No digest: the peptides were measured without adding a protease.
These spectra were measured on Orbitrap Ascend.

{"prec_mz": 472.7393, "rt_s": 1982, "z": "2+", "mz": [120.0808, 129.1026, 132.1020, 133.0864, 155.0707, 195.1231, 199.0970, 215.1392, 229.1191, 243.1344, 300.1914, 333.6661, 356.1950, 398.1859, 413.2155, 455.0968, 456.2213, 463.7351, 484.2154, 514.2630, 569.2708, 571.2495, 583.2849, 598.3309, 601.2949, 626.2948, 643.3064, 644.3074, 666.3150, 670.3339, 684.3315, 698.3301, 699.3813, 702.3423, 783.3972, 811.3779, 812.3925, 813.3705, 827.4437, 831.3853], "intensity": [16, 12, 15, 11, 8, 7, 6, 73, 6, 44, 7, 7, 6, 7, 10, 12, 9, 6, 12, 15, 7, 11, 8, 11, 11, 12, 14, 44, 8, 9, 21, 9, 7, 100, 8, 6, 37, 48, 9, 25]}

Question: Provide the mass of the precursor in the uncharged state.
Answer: Take the m/z, subtract 1.00728, multiply what remains by 2, and you get 943.464 Da.

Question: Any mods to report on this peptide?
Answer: None.

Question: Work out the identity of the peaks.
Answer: 132.1020 = y1; 215.1392 = a2; 243.1344 = b2; 356.1950 = y3; 398.1859 = b8-H2O²⁺; 413.2155 = y4; 463.7351 = precursor-H2O²⁺; 514.2630 = y5; 583.2849 = y6-H2O; 601.2949 = y6; 684.3315 = y7-H2O; 702.3423 = y7; 813.3705 = b8; 831.3853 = y8

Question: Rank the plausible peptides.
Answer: LETSTGHSL (confident)

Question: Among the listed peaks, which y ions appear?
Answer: y1, y3, y4, y5, y6, y7 and y8.